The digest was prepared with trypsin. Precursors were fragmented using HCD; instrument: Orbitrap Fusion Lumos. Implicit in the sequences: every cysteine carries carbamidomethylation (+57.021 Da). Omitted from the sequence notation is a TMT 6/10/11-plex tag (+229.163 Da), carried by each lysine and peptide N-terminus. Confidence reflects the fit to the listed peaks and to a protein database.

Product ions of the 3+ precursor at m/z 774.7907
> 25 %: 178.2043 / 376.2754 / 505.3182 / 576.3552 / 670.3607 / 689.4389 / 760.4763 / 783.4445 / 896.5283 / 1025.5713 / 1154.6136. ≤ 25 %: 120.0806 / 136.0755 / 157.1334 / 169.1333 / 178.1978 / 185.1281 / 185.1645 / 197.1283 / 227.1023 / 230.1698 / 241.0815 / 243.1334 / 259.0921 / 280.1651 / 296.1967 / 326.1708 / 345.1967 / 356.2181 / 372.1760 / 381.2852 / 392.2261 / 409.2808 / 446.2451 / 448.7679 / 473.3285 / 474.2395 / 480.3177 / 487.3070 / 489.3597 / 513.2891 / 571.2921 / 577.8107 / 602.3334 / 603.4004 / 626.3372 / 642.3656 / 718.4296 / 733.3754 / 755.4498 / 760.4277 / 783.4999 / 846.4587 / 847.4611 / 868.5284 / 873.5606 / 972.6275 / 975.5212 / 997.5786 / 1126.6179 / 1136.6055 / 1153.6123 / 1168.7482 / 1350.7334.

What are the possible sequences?
#1 DEPVLLEEPVVLALAEK	0.99

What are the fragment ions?
376.2754 -> y1 | 505.3182 -> y2 | 576.3552 -> y3 | 689.4389 -> y4 | 760.4763 -> y5 | 873.5606 -> y6 | 972.6275 -> y7 | 1168.7482 -> y9 | 345.1967 -> b1 | 474.2395 -> b2 | 571.2921 -> b3 | 670.3607 -> b4 | 783.4445 -> b5 | 896.5283 -> b6 | 1025.5713 -> b7 | 1154.6136 -> b8 | 1350.7334 -> b10 | 487.3070 -> y2-18 | 280.1651 -> y3-17^2 | 1136.6055 -> b8-18 | 446.2451 -> a2 | 642.3656 -> a4 | 755.4498 -> a5 | 868.5284 -> a6 | 997.5786 -> a7 | 1126.6179 -> a8 | 157.1334 -> int(LA-28) | 169.1333 -> int(PV-28) | 185.1281 -> int(LA) | 197.1283 -> int(PV) | 227.1023 -> int(EP) | 241.0815 -> int(EE-18) | 243.1334 -> int(LE) | 259.0921 -> int(EE) | 296.1967 -> int(PVV) | 326.1708 -> int(EPV) | 356.2181 -> int(LLE) | 372.1760 -> int(LEE) | 409.2808 -> int(PVVL) | 480.3177 -> int(PVVLA) | 230.1698 -> tag ion

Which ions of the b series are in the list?
b1, b2, b3, b4, b5, b6, b7, b8 and b10.

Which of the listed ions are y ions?
y1, y2, y3, y4, y5, y6, y7 and y9.